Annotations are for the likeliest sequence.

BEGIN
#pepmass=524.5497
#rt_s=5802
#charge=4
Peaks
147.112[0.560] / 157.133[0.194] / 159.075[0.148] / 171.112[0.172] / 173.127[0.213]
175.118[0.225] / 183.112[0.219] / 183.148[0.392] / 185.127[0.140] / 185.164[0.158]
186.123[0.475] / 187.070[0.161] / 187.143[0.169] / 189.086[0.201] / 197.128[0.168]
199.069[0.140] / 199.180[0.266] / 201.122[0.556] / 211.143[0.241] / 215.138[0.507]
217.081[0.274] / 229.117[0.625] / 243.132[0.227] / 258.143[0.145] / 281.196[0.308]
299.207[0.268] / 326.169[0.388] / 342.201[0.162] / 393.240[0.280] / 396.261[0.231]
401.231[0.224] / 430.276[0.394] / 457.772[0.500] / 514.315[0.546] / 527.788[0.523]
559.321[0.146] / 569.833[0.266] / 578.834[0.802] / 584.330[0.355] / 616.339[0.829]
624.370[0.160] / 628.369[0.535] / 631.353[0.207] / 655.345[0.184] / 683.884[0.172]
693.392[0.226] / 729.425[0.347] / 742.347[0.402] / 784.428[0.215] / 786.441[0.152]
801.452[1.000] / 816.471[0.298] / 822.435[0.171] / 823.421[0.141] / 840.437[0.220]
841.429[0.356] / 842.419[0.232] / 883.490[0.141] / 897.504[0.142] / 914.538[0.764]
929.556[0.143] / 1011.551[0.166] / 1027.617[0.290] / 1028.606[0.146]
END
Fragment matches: 147.112 [y1 +K]; 631.353 [y5]; 801.452 [y7 +GI]; 401.231 [y7²⁺]; 914.538 [y8 +L]; 457.772 [y8²⁺]; 1027.617 [y9 +I]; 514.315 [y9²⁺]; 578.834 [y10²⁺ +E]; 628.369 [y11²⁺ +V]; 186.123 [b2 +GK]; 299.207 [b3 +L]; 396.261 [b4 +P]; 624.370 [b6 +IN(+0.98)]; 840.437 [b8 +SE]; 258.143 [y2-NH3]; 784.428 [y7-NH3]; 897.504 [y8-NH3]; 569.833 [y10-H2O²⁺]; 683.884 [y12-H2O²⁺]; 281.196 [b3-H2O]; 693.392 [b7-H2O]; 822.435 [b8-H2O]; 823.421 [b8-NH3]; 171.112 [int. LG]; 183.148 [int. LP-CO]; 189.086 [int. SE-CO]; 199.069 [int. SE-H2O]; 201.122 [int. IN(+0.98)-CO]; 211.143 [int. LP]; 215.138 [int. EI-CO]; 217.081 [int. SE]; 229.117 [int. IN(+0.98)]; 243.132 [int. EI]; 326.169 [int. PIN(+0.98)]; 342.201 [int. VEI]
Candidate: GKLPIN(+0.98)SEVEILGIREAQK
How sure: 95%
Elemental formula: C92H159N25O30; Calculated monoisotopic mass: 2094.1685 Da; Precursor error: +0.6 ppm; Matched intensity: 64%; Backbone bonds with an ion: 11 of 18; Observed mass: 2094.170 Da

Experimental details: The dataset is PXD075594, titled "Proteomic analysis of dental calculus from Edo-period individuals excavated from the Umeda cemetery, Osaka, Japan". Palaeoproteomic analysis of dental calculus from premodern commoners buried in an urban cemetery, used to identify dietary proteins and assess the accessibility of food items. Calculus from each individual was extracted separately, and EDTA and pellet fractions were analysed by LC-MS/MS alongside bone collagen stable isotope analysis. Conditions of this sample: organism: Homo sapiens; material: dental calculus (archaeological). Protease used: trypsin. Note that the data were acquired on Q Exactive Plus with HCD fragmentation.